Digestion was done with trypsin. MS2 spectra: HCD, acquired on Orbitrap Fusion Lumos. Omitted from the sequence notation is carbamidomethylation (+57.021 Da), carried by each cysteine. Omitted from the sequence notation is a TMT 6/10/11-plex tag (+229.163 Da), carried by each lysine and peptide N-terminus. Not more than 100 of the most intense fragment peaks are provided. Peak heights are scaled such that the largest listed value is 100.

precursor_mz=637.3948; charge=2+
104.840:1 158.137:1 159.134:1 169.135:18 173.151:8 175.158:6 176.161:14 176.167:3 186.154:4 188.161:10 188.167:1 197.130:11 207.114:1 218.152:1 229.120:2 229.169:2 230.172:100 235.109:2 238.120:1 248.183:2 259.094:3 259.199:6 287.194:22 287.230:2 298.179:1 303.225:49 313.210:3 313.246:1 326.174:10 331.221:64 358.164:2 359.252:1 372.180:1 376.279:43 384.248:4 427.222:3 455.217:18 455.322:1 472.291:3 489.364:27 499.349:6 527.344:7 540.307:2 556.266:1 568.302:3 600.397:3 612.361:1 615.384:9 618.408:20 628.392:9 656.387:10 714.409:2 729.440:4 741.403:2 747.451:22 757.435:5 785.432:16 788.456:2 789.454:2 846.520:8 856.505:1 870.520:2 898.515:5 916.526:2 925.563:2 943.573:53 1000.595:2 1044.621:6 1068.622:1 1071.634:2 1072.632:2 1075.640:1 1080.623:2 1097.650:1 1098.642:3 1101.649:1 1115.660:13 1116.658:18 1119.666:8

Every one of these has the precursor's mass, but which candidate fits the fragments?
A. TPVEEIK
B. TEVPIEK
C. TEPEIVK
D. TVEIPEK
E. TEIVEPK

Choose A, TPVEEIK.

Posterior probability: 0.99
Peak assignments: 169.135 is internal-PV-CO | 197.130 is internal-PV | 229.120 is internal-VE | 230.172 is whole tag | 259.094 is internal-EE | 303.225 is a1 | 326.174 is internal-PVE | 331.221 is b1 | 358.164 is internal-VEE | 359.252 is y1-NH3 | 372.180 is internal-EEI | 376.279 is y1 | 455.217 is internal-PVEE | 472.291 is y6²⁺ | 489.364 is y2 | 499.349 is a3 | 527.344 is b3 | 568.302 is internal-PVEEI | 600.397 is y3-H2O | 618.408 is y3 | 628.392 is precursor-H2O²⁺ | 656.387 is b4 | 729.440 is y4-H2O | 747.451 is y4 | 757.435 is a5 | 785.432 is b5 | 846.520 is y5 | 870.520 is a6 | 898.515 is b6 | 925.563 is y6-H2O | 943.573 is y6